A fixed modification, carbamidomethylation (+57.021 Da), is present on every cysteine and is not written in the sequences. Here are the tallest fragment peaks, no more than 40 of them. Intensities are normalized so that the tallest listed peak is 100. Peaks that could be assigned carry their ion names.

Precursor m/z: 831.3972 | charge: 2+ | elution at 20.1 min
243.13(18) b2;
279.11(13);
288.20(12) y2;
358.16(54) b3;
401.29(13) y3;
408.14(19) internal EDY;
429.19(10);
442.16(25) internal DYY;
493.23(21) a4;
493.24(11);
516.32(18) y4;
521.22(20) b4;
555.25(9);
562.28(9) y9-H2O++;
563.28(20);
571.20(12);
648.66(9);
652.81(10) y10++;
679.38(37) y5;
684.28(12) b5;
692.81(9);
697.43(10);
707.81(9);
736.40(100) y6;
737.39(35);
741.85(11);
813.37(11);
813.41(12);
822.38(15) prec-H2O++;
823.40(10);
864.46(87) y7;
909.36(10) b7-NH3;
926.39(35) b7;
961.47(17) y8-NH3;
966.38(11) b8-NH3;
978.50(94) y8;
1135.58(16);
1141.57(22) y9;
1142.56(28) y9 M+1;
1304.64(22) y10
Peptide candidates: {"LEDYYNQGYDIIR": 0.99}
Modifications: none | Molecular formula: C75H108N18O25 | Matched intensity: 77% | Neutral mass: 1660.780 Da | Order not shown by the fragments: L1-E2, I12-R13

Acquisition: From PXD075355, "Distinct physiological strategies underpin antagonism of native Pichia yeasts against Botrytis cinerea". The study covers Pichia kudriavzevii and Pichia kluyveri. Sample conditions: material: cells from culture; treatment: mono-culture. The protein sample was treated with trypsin for digestion. Acquisition was done on timsTOF Pro.